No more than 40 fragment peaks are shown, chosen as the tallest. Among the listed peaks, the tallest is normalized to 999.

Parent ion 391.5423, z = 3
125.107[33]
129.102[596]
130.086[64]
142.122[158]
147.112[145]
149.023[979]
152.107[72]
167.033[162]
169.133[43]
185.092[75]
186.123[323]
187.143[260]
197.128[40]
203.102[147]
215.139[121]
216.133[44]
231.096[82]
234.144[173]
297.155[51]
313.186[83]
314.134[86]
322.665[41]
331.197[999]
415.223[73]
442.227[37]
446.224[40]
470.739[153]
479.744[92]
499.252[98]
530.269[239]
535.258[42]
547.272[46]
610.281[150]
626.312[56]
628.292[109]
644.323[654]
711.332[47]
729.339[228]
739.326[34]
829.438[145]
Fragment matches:
129.102: y1-H2O
130.086: y1-NH3
147.112: y1
185.092: internal PS
186.123: internal GK
187.143: a2
197.128: b2-H2O
203.102: internal TE-CO
215.139: b2
216.133: y2-H2O
231.096: internal TE
234.144: y2
313.186: y3-H2O
314.134: internal PTD
322.665: y6++
331.197: y3
415.223: y8++
442.227: internal KPTD
446.224: y4
470.739: y9-H2O++
479.744: y9++
530.269: y10++
547.272: y5
626.312: y6-H2O
644.323: y6
829.438: y8
Leading candidate: LTEGKPTDPSK
Estimated confidence: confident
Competing matches: -
Modified residues: none
Elemental formula: C50H85N13O19
Share of listed intensity explained: 69%
Cleavages seen: 9 of 10
Measured neutral mass: 1171.605 Da
Order not fixed by the main ion series: G4-K5

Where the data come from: The sample was obtained from Homo sapiens. Fragmentation = HCD.